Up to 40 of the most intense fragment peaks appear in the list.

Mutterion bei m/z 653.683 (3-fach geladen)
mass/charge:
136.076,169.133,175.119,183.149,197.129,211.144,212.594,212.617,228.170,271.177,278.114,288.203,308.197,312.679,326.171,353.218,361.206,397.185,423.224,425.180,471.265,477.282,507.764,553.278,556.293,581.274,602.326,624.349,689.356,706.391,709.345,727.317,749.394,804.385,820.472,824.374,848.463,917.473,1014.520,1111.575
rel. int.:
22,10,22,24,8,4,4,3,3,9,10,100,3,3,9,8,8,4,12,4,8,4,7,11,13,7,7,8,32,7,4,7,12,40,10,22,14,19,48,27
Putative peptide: VKGGYFPVPPIDSAQDIR, probability 99%
PTMs: none; Cleavages seen: 10 of 17
What each peak is:
mz,ion
136.076,immonium Y
169.133,internal-PV-28
175.119,y1
197.129,internal-PV
211.144,b2-17
228.170,b2
271.177,y2-17
278.114,internal-GGY
288.203,y2
308.197,internal-PPI
326.171,internal-PID
423.224,internal-PPID
425.180,internal-GGYF
507.764,y9^2
556.293,y10^2
602.326,y5
689.356,y6
749.394,b7
804.385,y7
820.472,a8
848.463,b8
917.473,y8
1014.520,y9
1111.575,y10

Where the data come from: Source species: Hyphomicrobium sp. MC8b. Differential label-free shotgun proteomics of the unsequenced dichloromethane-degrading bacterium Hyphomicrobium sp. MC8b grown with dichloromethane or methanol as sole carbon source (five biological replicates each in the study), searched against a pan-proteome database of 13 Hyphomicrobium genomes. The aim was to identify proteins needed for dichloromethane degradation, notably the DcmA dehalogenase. The peptides result from digestion with trypsin. Instrument of acquisition: Q Exactive HF.